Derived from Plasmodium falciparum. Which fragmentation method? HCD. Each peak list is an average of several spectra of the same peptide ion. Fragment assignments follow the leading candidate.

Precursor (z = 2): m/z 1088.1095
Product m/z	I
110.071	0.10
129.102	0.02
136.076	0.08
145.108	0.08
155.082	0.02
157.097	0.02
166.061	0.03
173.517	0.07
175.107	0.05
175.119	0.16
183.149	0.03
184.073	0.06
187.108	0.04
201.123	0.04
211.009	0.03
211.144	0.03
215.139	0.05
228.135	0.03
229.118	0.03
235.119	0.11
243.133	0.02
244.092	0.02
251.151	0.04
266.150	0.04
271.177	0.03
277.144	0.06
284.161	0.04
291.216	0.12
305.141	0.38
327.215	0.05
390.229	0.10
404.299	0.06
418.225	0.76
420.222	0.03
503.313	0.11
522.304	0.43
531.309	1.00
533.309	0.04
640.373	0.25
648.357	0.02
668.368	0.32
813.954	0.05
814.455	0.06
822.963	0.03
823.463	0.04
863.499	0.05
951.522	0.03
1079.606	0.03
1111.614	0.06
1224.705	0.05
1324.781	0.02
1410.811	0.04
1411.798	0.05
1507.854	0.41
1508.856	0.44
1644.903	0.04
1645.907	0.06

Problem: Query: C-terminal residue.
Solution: That is arginine (R).

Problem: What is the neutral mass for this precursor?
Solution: 2174.204 Da. Working: subtract the proton mass 1.00728 from the m/z, then multiply by 2.

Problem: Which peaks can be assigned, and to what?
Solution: 175.119: y1; 522.304: y4; 863.499: y7; 1111.614: y9; 1224.705: y10; 1410.811: y12; 1507.854: y13; 1644.903: y14; 822.963: y14++; 305.141: b1; 418.225: b2; 531.309: b3; 668.368: b4; 951.522: b7; 271.177: y2-NH3; 813.954: y14-H2O++; 814.455: y14-NH3++; 277.144: a1; 390.229: a2; 503.313: a3; 640.373: a4; 1079.606: precursor-NH3++; 187.108: internal SV; 201.123: internal LD-CO; 215.139: internal TI; 229.118: internal LD; 235.119: internal HP; 251.151: internal IH; 266.150: internal PSV-H2O; 284.161: internal PSV; 110.071: imm. H; 136.076: imm. Y; 145.108: intact tag; 823.463: y14++ isotope; 1411.798: y12 isotope; 1508.856: y13 isotope; 1645.907: y14 isotope

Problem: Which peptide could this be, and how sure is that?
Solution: {"[+144.1021]-C[+57.0215]IIHPSVIFTILDAYLR": "99%"}